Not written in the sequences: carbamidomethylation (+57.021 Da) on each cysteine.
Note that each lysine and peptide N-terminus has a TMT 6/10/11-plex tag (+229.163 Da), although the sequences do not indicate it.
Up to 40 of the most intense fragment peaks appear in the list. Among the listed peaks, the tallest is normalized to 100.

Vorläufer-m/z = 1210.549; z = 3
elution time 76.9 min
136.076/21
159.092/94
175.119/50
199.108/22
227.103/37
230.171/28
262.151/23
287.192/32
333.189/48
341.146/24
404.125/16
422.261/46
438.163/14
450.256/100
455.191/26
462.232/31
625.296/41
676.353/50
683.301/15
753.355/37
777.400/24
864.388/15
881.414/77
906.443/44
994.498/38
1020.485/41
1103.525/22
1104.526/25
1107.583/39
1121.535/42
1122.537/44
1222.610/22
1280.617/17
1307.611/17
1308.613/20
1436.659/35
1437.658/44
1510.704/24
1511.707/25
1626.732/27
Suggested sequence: GYPETENTWEPENNLDCQDLIQQYEASR selected as M+1 90%
Modified residues: only the fixed ones; Molecular formula: C152[13C]4H231N40[15N]O57S; Calculated monoisotopic mass: 3627.6263 Da; Share of listed intensity explained: 96%; Cleavages seen: 20 of 27; Species: Drosophila melanogaster; Precursor neutral mass: 3628.625 Da (M+1 peak); Order not shown by the fragments: P3-E4, P11-D16, C17-Q18
Labelled peaks:
136.076 Imm-Y
159.092 Imm-W
175.119 y1
199.108 internal PE-28
227.103 internal PE
230.171 tag ion
262.151 y2
287.192 b1
333.189 y3
341.146 internal PEN
404.125 internal DCQ
422.261 a2
450.256 b2
455.191 internal PENN
462.232 y4
625.296 y5
676.353 b4
683.301 internal PENNLD
753.355 y6
777.400 b5
864.388 y7-17
881.414 y7
906.443 b6
994.498 y8
1020.485 b7
1103.525 b8-18
1104.526 b8-18+i
1107.583 y9
1121.535 b8
1122.537 b8+i
1222.610 y10
1307.611 b9
1308.613 b9+i
1436.659 b10
1437.658 b10+i
1510.704 y12
1511.707 y12+i

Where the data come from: Sample from Drosophila melanogaster. For digestion, trypsin was used. Fragmentation used: HCD.